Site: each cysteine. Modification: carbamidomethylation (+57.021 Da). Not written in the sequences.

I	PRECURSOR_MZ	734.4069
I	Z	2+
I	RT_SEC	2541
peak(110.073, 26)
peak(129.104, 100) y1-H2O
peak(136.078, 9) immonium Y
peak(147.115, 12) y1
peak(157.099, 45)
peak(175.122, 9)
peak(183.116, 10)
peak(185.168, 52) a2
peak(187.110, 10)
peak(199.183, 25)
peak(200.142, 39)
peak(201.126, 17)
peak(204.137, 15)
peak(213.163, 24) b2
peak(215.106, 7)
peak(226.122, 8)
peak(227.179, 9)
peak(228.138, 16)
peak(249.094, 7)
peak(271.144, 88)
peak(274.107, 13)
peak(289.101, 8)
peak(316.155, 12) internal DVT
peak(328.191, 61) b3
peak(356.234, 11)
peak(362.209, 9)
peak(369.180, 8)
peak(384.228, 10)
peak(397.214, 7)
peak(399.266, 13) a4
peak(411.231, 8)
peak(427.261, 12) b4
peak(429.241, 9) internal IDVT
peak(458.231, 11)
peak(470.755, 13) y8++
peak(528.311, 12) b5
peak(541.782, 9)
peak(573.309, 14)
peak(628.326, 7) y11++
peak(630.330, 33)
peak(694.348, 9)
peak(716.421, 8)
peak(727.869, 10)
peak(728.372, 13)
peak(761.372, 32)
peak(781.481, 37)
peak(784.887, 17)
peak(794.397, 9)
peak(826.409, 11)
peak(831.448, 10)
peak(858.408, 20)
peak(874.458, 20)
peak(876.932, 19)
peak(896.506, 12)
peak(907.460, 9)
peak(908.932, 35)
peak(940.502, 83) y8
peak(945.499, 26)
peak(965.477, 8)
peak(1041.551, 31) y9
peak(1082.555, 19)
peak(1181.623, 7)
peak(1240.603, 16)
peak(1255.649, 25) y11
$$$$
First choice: VIDVTPGSFYNKK (90%)
Mods: none
Molecular formula: C68H106N16O20
Calculated monoisotopic mass: 1466.7769 Da
Error: +15.2 ppm
Explained intensity: 37%
Taxon: Brochothrix thermosphacta
Neutral mass: 1466.799 Da
Order not shown by the fragments: V1-I2, P6-K12

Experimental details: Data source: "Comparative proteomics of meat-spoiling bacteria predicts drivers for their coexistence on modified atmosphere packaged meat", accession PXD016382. The sample: material: bacterial cells; medium: meat simulation medium; time: exponential growth phase. The digest was prepared with trypsin. Spectra from Q Exactive HF-X, fragmentation method HCD.